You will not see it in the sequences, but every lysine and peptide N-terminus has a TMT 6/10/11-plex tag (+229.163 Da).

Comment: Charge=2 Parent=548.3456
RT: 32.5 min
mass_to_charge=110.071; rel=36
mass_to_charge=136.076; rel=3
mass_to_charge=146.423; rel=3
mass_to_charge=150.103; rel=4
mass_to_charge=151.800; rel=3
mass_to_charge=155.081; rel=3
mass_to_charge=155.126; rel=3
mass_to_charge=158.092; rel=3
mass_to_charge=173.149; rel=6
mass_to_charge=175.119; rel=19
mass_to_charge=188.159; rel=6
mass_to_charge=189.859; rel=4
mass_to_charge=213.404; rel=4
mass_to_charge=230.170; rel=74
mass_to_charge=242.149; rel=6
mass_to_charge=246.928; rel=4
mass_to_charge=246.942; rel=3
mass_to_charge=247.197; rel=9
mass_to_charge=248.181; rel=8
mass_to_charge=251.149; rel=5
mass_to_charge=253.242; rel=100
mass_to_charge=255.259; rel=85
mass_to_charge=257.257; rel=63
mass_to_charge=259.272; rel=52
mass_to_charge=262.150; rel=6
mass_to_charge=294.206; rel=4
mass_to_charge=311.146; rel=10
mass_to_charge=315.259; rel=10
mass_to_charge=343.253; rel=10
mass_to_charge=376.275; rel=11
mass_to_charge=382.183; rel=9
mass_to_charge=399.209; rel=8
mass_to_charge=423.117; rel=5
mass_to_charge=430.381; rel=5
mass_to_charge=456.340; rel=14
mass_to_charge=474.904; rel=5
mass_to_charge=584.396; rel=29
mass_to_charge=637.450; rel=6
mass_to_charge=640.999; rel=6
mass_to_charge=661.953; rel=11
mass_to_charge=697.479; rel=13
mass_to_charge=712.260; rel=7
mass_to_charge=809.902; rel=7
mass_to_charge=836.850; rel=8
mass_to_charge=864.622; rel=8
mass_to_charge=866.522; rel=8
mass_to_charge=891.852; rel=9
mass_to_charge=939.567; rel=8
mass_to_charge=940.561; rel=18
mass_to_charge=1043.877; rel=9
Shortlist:
1. ILQIHSR, 0.98
Mods: only the fixed ones | Elemental formula: C46[13C]4H87N14[15N]O12 | Bonds covered: 6 of 6 | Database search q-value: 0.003 | Organism: Pisum sativum | Observed mass: 1094.677 Da
Peak labels: {"y1+": 175.12, "y2+": 262.15, "y3+": 399.21, "b1+": 343.25, "b2+": 456.34, "b3+": 584.40, "b4+": 697.48, "y1-NH3+": 158.09, "y3-NH3+": 382.18, "a1+": 315.26, "imm H": 110.07, "tag ion": 230.17}

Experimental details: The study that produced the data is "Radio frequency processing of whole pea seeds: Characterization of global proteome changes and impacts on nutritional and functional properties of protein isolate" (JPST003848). In terms of species, the sample is from Lathyrus oleraceus subsp. oleraceus. Conditions of this sample: material: seed protein isolate. Proteins were subjected to digestion with trypsin. The instrument used was Q Exactive.